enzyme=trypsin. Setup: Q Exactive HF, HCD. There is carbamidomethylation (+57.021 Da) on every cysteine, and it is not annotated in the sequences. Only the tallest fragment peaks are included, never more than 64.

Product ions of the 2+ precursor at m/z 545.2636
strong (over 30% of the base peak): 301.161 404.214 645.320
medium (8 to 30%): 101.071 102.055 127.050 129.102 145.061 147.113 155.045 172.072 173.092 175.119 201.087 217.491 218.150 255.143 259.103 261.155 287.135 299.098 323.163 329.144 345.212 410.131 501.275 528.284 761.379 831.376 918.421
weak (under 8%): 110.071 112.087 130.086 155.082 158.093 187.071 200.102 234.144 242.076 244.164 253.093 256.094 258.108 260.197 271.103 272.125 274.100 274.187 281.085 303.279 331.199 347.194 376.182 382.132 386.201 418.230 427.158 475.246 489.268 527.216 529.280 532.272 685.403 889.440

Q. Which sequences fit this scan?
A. AEQSQQEAAK, probability 99%

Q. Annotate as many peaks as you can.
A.
101.071 → Imm-Q
102.055 → Imm-E
129.102 → y1-H2O
130.086 → y1-NH3
147.113 → y1
173.092 → a2
201.087 → b2
218.150 → y2
329.144 → b3
418.230 → y4
761.379 → y7
889.440 → y8

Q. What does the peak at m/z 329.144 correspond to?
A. The ion at m/z 329.144 is b3, corresponding to the first 3 residues (AEQ), charge 1+.

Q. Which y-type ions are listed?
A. y1, y2, y4, y7 and y8.

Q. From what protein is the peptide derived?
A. CAP-Gly domain-containing linker protein 1 (CLIP1, P30622), residues 986 to 995.

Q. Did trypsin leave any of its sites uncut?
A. Zero missed sites.